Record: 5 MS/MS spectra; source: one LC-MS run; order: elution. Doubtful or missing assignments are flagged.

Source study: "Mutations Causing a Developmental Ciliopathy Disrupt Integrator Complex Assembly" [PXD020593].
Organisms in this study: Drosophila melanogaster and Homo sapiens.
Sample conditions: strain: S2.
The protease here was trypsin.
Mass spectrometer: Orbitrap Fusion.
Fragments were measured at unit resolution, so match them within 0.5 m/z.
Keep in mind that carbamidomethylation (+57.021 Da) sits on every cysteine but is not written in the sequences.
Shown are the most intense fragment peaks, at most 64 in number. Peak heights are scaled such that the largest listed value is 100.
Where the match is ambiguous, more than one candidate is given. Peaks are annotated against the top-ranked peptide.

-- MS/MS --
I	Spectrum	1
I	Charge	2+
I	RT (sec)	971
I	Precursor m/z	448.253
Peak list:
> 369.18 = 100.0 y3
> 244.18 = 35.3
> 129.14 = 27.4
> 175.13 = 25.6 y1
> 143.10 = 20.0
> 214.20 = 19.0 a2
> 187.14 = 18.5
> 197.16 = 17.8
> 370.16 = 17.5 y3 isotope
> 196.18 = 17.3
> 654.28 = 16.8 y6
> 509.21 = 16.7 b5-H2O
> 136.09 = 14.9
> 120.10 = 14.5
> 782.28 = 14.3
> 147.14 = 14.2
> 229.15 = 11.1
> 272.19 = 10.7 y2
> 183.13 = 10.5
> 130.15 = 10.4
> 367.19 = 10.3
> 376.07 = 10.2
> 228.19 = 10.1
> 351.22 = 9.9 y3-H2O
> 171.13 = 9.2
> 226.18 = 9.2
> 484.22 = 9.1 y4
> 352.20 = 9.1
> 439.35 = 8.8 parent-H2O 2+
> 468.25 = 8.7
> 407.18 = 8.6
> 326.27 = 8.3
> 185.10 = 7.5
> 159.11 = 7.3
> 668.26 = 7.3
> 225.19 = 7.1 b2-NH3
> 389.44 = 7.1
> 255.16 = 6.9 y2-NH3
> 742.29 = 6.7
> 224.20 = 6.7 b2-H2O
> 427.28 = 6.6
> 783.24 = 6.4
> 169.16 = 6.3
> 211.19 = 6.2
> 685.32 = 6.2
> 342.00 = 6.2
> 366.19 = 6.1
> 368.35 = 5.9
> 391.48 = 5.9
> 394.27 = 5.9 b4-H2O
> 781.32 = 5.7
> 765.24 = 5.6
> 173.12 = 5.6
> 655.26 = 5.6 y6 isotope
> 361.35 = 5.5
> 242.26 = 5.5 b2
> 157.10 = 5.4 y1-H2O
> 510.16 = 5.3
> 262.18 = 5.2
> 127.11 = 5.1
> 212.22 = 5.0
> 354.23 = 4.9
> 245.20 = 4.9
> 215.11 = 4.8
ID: QIGIDPPR [95%]
Modified residues: none | Theoretical neutral mass: 894.4923 Da | Explained intensity: 38%

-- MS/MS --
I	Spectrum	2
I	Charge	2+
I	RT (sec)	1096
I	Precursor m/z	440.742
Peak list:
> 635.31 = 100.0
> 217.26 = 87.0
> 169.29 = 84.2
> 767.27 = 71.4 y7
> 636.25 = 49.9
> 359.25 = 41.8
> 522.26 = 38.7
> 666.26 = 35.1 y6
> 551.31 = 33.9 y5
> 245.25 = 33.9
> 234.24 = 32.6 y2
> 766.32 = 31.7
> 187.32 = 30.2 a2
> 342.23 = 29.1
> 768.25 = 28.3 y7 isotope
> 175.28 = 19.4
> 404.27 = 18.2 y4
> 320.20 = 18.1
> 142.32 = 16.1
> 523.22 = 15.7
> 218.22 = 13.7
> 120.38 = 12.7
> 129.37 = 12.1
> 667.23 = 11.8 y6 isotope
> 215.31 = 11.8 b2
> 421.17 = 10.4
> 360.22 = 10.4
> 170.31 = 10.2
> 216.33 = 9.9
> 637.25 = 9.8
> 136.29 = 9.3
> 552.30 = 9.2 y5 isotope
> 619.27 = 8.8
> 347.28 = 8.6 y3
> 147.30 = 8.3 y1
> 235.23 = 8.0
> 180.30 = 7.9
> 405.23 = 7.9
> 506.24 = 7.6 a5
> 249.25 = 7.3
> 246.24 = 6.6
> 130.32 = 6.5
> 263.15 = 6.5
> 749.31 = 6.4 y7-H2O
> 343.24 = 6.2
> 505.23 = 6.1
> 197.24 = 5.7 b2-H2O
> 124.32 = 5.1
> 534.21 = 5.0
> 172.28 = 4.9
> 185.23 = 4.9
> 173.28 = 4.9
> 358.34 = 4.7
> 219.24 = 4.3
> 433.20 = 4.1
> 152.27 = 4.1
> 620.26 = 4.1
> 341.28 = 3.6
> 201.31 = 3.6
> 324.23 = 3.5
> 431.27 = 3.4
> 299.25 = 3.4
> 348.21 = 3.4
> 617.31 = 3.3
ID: ITDFGLSK [98%]
Modified residues: none | Theoretical neutral mass: 879.4702 Da | Explained intensity: 28%

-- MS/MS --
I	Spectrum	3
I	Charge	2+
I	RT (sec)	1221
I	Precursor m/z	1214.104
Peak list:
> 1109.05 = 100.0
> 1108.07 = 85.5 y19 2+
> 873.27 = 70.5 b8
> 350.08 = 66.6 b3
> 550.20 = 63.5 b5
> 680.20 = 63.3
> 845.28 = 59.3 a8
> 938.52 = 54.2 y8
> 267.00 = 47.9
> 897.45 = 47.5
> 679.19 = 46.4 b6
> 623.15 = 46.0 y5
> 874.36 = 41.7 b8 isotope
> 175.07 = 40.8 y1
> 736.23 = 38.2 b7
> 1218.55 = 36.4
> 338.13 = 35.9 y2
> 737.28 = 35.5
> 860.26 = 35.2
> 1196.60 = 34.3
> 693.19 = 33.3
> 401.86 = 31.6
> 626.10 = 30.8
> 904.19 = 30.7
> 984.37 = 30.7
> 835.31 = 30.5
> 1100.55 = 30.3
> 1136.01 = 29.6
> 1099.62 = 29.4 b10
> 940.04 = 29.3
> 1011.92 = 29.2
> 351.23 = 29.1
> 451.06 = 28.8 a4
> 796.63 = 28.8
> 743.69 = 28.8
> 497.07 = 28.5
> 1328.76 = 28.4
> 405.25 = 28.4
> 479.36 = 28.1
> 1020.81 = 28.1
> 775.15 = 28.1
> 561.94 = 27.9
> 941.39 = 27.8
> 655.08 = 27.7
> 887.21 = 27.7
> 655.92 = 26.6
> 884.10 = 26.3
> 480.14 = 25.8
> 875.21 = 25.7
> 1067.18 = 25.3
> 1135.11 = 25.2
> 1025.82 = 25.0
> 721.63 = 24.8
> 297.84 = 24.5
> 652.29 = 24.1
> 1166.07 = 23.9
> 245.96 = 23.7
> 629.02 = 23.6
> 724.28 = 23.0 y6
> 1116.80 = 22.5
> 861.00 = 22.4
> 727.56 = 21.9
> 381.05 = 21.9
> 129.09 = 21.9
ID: VLHEAEGHIITCETITGEVYR [99%]
Modified residues: only the fixed ones | Theoretical neutral mass: 2426.1900 Da | Explained intensity: 33% | From protein: Small nuclear ribonucleoprotein Sm D3 (SmD3, O44437)

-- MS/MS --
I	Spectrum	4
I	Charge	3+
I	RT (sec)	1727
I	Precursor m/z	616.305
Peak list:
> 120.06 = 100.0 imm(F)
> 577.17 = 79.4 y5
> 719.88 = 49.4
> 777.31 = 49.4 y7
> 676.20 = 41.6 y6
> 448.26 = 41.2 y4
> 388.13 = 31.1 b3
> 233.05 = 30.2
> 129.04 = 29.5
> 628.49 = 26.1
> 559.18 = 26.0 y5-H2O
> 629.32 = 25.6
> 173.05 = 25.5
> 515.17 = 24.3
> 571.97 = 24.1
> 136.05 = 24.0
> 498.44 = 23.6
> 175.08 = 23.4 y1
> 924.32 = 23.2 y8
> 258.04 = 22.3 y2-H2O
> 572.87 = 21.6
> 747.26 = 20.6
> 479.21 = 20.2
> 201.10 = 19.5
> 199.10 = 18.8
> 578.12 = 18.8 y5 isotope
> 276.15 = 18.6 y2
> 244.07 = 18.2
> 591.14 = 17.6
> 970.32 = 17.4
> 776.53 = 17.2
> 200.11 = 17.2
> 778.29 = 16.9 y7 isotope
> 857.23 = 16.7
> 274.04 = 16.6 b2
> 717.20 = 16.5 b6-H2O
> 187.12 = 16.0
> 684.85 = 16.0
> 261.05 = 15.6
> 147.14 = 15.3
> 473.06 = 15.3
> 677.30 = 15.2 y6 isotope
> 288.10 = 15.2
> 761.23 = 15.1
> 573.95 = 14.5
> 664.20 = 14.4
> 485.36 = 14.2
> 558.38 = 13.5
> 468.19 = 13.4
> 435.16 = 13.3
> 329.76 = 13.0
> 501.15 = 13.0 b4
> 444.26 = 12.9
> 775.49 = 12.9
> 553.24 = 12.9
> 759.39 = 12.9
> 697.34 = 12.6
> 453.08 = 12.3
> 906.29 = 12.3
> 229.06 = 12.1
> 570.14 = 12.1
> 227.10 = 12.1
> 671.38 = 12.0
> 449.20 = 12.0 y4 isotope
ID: LCNIFSTSFTVETATR [90%]
Modified residues: only the fixed ones | Theoretical neutral mass: 1845.8931 Da | Explained intensity: 41%

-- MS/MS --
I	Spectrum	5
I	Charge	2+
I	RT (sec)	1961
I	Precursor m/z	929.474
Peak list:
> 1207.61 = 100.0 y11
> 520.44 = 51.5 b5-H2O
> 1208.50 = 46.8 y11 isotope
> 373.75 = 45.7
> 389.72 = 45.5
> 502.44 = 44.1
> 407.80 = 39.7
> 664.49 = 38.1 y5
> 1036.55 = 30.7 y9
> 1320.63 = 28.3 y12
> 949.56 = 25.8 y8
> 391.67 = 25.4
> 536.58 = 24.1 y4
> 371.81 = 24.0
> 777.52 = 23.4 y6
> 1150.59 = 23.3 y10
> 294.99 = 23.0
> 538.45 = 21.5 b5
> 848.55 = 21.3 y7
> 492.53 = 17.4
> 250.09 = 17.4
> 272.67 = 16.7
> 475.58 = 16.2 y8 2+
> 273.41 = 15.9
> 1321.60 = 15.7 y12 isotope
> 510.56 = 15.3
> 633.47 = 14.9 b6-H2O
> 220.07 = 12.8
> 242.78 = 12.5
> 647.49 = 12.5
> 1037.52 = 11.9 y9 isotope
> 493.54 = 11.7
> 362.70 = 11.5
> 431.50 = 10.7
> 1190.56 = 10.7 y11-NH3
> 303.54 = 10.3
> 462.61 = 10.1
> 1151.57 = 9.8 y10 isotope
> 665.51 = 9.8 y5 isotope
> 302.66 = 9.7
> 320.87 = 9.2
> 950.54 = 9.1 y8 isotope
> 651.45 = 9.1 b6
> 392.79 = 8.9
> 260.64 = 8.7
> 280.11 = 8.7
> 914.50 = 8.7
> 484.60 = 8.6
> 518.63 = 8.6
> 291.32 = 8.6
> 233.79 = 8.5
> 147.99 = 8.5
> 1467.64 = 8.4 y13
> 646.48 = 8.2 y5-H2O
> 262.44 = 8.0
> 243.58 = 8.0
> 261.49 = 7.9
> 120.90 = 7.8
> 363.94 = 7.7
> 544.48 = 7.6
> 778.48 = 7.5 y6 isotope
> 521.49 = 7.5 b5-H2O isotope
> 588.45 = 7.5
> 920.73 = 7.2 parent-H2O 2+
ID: MSATFIGNSTAIQELFK [45%]; alternatively MASTFIGNSTAIQELFK [35%]; alternatively M[Oxidation]AATFIGNSTAIQELFK [10%]
More than one peptide fits the precursor and some of the fragments.